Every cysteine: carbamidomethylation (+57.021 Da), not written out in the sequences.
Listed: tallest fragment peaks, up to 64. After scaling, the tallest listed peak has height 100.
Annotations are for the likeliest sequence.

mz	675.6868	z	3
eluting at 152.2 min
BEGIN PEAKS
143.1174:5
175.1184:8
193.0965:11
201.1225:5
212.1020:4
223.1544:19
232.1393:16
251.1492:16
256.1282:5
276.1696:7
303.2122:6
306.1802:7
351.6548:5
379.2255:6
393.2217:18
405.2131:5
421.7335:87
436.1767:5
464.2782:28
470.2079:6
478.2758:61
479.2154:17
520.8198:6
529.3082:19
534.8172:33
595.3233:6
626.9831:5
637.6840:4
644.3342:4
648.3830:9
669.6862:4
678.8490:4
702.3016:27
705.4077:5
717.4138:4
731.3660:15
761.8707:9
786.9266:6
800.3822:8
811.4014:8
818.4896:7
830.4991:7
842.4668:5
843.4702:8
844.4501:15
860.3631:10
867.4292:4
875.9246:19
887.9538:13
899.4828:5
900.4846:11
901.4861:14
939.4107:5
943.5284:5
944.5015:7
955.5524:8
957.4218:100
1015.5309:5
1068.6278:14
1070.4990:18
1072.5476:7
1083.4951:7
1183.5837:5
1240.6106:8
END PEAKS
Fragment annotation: 175.1184 y1 +R; 232.1393 y2 +G; 702.3016 y6; 351.6548 y6++; 860.3631 y8 +GT; 957.4218 y9 +P; 479.2154 y9++; 1070.4990 y10 +L; 1183.5837 y11 +I; 1240.6106 y12 +G; 887.9538 y17++; 944.5015 y18++ +I; 251.1492 b2 +HI; 478.2758 b4 +LN; 648.3830 b6 +LG; 393.2217 b7++ +H; 842.4668 b8 +G; 421.7335 b8++; 1068.6278 b10 +IL; 534.8172 b10++; 939.4107 y9-H2O; 470.2079 y9-H2O++; 223.1544 a2; 669.6862 p-H2O+++; 256.1282 int(PGT)
Peptide: HILNLGHGILPGTPEEN(+0.98)GR
Confidence in the match: high, 95%
Lower-ranked matches: -
Molecular formula: C88H141N27O28
Calculated monoisotopic mass: 2024.0439 Da
Precursor error: -2.6 ppm
Backbone bonds with an ion: 12 of 18
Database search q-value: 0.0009
Neutral mass: 2024.039 Da

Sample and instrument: Sample details: organism: Synechococcus; treatment: cyanophage infection. The peptides come from proteins digested with trypsin. Precursors were fragmented using HCD; instrument: Q Exactive.